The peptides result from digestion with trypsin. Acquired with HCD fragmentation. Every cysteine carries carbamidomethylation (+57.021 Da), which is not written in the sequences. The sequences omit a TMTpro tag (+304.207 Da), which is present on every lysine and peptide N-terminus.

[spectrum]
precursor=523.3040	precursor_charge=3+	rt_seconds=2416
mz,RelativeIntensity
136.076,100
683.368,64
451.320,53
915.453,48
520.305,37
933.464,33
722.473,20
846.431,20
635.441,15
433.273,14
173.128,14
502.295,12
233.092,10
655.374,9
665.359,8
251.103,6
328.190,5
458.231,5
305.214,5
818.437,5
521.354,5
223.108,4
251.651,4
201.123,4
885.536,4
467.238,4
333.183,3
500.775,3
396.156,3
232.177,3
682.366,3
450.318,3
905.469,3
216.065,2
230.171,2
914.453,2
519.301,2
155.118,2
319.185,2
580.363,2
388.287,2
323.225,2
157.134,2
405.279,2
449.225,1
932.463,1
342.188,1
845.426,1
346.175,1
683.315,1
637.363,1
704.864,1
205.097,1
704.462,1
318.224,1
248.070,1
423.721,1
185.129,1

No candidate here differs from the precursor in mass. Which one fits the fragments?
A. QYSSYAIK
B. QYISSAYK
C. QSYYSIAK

Chosen: C (QSYYSIAK).

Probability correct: 0.99
Peak assignments: 136.08 [imm. Y], 157.13 [int. IA-CO], 173.13 [int. SI-CO], 185.13 [int. IA], 201.12 [int. SI], 223.11 [int. SY-CO], 233.09 [int. SY-H2O], 251.10 [int. SY], 305.21 [tag ion], 318.22 [y3++], 405.28 [a1], 433.27 [b1], 451.32 [y1], 502.30 [b2-H2O], 520.31 [b2], 635.44 [y3], 655.37 [a3], 665.36 [b3-H2O], 683.37 [b3], 704.46 [y4-H2O], 722.47 [y4], 818.44 [a4], 846.43 [b4], 885.54 [y5], 905.47 [a5], 915.45 [b5-H2O], 933.46 [b5]